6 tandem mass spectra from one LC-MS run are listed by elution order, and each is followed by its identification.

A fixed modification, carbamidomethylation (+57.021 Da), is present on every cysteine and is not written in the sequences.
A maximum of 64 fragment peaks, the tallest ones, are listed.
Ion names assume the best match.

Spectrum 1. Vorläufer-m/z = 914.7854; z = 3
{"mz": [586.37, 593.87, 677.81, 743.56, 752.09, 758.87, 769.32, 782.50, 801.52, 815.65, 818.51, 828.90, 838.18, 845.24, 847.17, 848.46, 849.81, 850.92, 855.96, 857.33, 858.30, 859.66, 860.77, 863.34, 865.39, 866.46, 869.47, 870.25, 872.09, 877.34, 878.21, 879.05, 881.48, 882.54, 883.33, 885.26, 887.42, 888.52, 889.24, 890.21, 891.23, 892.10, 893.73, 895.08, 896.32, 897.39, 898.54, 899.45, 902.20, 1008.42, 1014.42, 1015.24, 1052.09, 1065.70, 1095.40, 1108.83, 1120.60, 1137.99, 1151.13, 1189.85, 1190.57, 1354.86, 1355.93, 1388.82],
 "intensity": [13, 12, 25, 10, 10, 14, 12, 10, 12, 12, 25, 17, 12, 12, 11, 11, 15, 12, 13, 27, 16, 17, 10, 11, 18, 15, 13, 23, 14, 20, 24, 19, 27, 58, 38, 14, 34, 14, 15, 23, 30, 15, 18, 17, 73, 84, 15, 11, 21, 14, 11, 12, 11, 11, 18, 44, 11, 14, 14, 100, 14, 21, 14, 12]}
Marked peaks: [(881.48, "b9-H2O"), (677.81, "y14++"), (1354.86, "y14"), (893.73, "b19++"), (1355.93, "y14 isotope"), (586.37, "y6"), (1388.82, "b14"), (593.87, "b12++ or y12++"), (1015.24, "b21++"), (1014.42, "y10"), (743.56, "y15++ or b15++")]
Best match: KAASQQDAVTEGAMPAATGKDQPPSTGK
Probability: 0.90
Mods: none; Cleavages seen: 5 of 27; Protein's organism: Rattus norvegicus

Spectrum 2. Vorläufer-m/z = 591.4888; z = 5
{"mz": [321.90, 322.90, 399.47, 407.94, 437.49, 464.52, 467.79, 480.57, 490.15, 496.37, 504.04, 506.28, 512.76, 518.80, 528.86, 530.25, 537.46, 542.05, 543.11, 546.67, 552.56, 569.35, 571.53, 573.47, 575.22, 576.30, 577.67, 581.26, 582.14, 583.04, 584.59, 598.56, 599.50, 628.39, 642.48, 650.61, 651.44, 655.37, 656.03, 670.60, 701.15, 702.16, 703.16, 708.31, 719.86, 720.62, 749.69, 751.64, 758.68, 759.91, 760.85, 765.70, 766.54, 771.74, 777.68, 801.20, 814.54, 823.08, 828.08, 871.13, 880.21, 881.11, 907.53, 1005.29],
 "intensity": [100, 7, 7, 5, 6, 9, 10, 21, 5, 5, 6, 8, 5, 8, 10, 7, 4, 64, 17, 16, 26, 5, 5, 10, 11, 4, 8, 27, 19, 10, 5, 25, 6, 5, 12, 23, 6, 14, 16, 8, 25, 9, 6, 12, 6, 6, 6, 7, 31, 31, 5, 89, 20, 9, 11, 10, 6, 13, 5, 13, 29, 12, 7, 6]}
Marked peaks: [(321.90, "y5++"), (542.05, "b10++"), (758.68, "y13++"), (880.21, "y15++"), (552.56, "b15+++"), (598.56, "b11++"), (701.15, "y12++"), (650.61, "y11++"), (480.57, "b13+++"), (655.37, "b6-H2O or b12++"), (823.08, "y14++"), (642.48, "y5"), (777.68, "b14++"), (528.86, "y9++"), (464.52, "y8++"), (518.80, "b14+++"), (814.54, "y7"), (719.86, "b13++")]
Best match: KDTQTVHSNALNEDTQDELGDPRLEK
Probability: 0.90
Mods: none; Cleavages seen: 10 of 25; Protein's organism: Rattus norvegicus

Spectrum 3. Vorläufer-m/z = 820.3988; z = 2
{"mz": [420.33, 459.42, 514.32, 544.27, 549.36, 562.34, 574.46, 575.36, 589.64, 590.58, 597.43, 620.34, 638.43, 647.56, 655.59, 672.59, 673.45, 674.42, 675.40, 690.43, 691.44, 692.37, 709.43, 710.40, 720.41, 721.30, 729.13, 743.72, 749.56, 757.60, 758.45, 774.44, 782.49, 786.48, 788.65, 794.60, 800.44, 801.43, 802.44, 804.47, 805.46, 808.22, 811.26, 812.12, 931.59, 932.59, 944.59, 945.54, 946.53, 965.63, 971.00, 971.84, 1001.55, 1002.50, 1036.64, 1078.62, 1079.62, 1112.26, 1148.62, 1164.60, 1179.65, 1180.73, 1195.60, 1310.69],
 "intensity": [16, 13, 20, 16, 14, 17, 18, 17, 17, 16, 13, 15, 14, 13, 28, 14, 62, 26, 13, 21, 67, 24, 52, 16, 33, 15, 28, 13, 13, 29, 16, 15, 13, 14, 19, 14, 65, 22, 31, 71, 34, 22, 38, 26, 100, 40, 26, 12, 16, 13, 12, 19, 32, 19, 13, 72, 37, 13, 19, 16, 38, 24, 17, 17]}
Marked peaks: [(931.59, "y9"), (1078.62, "y10"), (804.47, "b7-H2O"), (691.44, "b6-H2O"), (709.43, "b6"), (932.59, "y9 isotope"), (1179.65, "y11"), (811.26, "prec-H2O++"), (1079.62, "y10 isotope"), (805.46, "b7-H2O isotope"), (720.41, "y13++"), (1180.73, "y11 isotope"), (692.37, "b6-H2O isotope"), (562.34, "b5"), (1310.69, "y12"), (710.40, "b6 isotope"), (544.27, "b5-H2O"), (420.33, "y4"), (620.34, "y6"), (549.36, "y5")]
Best match: SLEMTFIPTAEDTGK
Probability: 0.99
Mods: none; Cleavages seen: 8 of 14; Protein's organism: Rattus norvegicus

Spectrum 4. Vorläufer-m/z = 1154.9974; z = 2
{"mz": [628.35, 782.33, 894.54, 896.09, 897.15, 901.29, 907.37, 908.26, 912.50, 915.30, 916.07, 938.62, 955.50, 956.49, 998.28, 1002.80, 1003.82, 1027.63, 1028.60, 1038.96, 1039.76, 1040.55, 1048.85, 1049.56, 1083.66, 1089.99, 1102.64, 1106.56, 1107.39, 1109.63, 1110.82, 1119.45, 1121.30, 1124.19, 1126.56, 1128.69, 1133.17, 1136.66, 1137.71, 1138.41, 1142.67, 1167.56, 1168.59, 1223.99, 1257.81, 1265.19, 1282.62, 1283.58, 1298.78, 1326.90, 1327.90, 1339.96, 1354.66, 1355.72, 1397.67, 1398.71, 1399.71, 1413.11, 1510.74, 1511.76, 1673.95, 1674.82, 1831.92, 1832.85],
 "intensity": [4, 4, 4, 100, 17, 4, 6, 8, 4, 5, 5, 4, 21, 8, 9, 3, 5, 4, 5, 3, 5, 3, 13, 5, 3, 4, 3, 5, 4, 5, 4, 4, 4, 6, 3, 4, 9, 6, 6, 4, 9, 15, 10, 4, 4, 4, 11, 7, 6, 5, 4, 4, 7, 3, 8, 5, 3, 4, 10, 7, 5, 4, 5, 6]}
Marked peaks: [(955.50, "y8"), (1167.56, "y10"), (1048.85, "y18++"), (1282.62, "y11"), (1168.59, "y10 isotope"), (1510.74, "y13"), (998.28, "y17++"), (1142.67, "b10"), (956.49, "y8 isotope"), (1397.67, "y12"), (1511.76, "y13 isotope"), (1283.58, "y11 isotope"), (1354.66, "b12"), (1832.85, "y16 isotope"), (1831.92, "y16"), (1398.71, "y12 isotope"), (1027.63, "b9"), (628.35, "y5"), (894.54, "b8-H2O"), (912.50, "b8"), (1355.72, "b12 isotope")]
Best match: NVTYGTYLDDPDPDDGFNYK
Probability: 0.98
Mods: none; Cleavages seen: 9 of 19; Protein's organism: Rattus norvegicus

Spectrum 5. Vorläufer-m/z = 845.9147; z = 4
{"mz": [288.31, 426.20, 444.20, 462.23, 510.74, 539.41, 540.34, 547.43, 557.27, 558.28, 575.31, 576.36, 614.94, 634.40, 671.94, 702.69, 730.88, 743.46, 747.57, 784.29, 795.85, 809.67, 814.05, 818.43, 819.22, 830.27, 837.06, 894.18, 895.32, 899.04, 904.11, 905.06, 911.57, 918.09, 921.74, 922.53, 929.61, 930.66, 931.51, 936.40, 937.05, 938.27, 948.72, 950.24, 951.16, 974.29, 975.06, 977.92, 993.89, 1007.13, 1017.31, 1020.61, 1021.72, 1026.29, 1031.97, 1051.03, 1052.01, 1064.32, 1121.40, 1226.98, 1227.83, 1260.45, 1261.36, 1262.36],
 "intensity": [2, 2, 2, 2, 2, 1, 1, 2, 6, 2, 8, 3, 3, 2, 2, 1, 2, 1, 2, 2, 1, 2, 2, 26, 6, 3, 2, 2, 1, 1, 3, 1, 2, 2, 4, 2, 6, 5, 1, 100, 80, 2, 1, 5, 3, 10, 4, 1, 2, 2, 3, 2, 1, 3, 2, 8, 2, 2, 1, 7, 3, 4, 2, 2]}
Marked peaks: [(936.40, "y27+++"), (818.43, "y24+++"), (974.29, "y28+++"), (1051.03, "y30+++"), (575.31, "b5"), (1226.98, "y24++"), (557.27, "b5-H2O"), (929.61, "b8"), (950.24, "y19++"), (921.74, "y18++"), (904.11, "y26+++"), (576.36, "b5 isotope"), (614.94, "y18+++"), (462.23, "b4"), (1020.61, "y10"), (444.20, "b4-H2O"), (558.28, "b5-H2O isotope"), (1021.72, "y10 isotope")]
Best match: CATELPWAPDLDLGPASSLNHDPGAAALHDLR
Probability: 0.99
Mods: only the fixed ones; Cleavages seen: 8 of 31

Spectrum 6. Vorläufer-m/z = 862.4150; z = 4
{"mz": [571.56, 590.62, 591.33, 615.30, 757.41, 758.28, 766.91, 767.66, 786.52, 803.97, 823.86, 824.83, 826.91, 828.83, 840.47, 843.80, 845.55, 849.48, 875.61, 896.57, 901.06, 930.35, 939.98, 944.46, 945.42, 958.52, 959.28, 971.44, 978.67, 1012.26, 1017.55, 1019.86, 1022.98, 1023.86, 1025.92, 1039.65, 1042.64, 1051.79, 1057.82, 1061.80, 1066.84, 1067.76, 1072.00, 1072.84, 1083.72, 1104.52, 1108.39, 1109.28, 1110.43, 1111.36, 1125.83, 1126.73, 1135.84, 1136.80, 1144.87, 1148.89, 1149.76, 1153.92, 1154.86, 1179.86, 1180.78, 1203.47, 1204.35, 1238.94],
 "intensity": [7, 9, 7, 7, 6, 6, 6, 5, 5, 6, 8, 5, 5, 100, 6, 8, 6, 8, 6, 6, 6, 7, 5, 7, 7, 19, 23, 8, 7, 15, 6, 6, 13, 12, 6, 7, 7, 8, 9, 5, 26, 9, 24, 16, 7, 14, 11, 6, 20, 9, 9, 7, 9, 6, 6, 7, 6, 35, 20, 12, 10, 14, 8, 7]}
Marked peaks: [(1153.92, "y21++"), (1066.84, "y19++"), (1110.43, "y20++"), (958.52, "y17++"), (1203.47, "y22++"), (1022.98, "y18++"), (971.44, "b9"), (1042.64, "b10"), (840.47, "y7-H2O"), (845.55, "b17++")]
Best match: EHGYLGNLSAVSSSEGTIEETLNEASKELPER
Probability: 0.90
Mods: none; Cleavages seen: 8 of 31; Protein's organism: Rattus norvegicus

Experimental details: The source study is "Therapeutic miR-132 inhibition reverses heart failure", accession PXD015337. In terms of species, the sample is from Rattus norvegicus. Neonatal rat cardiomyocytes were transfected with pre-miR-132 or a negative control miRNA to study how miR-132 overexpression changes the membrane proteome. The proteomic data support a larger study of antimiR-132 as a heart failure therapy. Sample details: material: neonatal rat cardiomyocytes, membrane protein fraction. Proteins were subjected to digestion with trypsin. These spectra were measured on Orbitrap Fusion Lumos. Fragment masses are of low resolution, good to about 0.5 m/z.